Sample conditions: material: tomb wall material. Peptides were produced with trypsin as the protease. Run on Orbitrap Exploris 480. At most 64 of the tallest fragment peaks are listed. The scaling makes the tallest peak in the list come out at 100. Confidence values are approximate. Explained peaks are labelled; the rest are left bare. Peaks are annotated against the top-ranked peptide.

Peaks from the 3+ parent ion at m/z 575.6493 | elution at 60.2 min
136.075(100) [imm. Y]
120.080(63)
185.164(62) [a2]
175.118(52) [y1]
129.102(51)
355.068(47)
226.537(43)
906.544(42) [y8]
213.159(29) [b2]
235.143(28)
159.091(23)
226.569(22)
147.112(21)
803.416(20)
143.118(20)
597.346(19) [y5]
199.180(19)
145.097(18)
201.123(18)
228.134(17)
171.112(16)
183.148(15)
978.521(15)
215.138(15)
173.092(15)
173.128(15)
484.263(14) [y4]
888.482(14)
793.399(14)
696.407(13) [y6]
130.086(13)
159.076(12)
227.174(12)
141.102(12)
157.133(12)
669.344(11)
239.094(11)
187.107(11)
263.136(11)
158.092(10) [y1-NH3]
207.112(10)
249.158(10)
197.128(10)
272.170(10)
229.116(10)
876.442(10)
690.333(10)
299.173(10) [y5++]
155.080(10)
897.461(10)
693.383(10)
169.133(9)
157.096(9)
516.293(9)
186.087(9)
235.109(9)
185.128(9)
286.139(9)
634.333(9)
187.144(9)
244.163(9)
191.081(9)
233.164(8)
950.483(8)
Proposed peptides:
  IVYVDNDPLVLTHAR (90%)
Modifications: none | Precursor error: +0.2 ppm | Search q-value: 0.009 | Order taken from the database: I1-V2, Y3-D7, P8-L9, T12-A14